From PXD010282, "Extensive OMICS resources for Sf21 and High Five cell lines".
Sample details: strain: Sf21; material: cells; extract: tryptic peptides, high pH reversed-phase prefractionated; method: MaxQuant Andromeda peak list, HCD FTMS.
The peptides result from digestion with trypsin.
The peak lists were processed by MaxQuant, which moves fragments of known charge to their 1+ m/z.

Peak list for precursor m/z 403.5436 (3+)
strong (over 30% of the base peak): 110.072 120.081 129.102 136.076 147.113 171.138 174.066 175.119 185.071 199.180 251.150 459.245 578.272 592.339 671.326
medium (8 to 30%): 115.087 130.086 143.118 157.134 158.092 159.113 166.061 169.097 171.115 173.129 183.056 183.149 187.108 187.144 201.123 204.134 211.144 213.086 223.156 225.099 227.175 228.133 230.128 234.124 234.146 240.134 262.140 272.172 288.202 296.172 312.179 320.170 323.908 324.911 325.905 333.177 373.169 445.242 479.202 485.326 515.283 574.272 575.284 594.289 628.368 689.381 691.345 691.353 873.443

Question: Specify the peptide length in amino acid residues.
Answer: A total of 10 residues.

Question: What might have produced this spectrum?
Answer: LHSVTPDFHR (99%)

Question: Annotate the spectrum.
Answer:
* 175.119 = y1
* 312.179 = y2
* 459.245 = y3
* 230.128 = y3(2+)
* 574.272 = y4
* 671.326 = y5
* 251.150 = b2
* 158.092 = y1-NH3
* 320.170 = b3-H2O
* 223.156 = a2
* 110.072 = imm(H)
* 120.081 = imm(F)

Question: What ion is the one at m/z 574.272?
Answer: m/z 574.272, ion y4, the last 4 residues (DFHR), charge 1+.

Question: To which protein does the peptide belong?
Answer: Phosphatidylinositol-3-phosphatase SAC1 (LOC118277110, A0A9R0DFT6, Spodoptera frugiperda), residues 150 to 159; the same sequence is also encoded elsewhere (other genes: 1).

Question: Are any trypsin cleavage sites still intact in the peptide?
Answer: No, none.

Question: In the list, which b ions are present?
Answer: b2.